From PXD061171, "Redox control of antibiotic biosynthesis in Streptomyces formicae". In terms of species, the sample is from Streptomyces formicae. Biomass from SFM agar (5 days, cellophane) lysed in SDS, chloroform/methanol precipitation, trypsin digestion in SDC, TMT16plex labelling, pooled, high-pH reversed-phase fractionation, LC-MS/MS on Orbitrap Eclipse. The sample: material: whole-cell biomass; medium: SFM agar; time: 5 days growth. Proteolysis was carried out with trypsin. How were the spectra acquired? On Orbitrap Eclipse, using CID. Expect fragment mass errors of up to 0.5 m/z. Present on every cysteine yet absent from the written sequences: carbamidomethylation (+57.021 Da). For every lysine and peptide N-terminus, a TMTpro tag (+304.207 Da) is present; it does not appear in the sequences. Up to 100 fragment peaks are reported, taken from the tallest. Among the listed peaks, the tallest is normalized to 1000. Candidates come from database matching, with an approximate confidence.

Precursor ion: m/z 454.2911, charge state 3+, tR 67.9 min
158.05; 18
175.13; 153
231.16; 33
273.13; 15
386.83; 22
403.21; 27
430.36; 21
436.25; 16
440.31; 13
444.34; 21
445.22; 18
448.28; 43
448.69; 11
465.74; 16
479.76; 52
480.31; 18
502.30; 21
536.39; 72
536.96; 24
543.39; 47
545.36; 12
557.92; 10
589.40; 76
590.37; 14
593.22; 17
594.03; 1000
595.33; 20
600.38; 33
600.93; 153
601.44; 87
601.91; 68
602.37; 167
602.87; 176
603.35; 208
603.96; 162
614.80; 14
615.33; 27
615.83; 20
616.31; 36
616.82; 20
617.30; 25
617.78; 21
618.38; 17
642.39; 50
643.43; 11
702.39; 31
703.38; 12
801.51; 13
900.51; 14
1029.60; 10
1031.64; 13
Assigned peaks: 594.03 [b8^2]; 175.13 [y1]; 589.40 [y5]; 536.39 [b7^2]; 479.76 [b6^2]; 642.39 [b3-NH3]; 543.39 [b2-NH3]; 231.16 [b1^2]; 702.39 [y6]; 403.21 [y3]; 386.83 [b4^2]; 430.36 [b5^2]; 502.30 [y4]; 590.37 [y5 iso1]; 801.51 [y7]; 703.38 [y6 iso1]; 643.43 [b3-NH3 iso1]
Best candidate: RVVLSVLDR [99%]
Calculated monoisotopic mass: 1359.8523 Da; Error: -0.6 ppm; Cleavages seen: 8 of 8; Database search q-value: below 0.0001; Protein match: Protein translocase subunit SecA (secA, A0A291Q9L4); Protein's organism: Streptomyces formicae; Precursor neutral mass: 1359.851 Da; Order taken from the database: none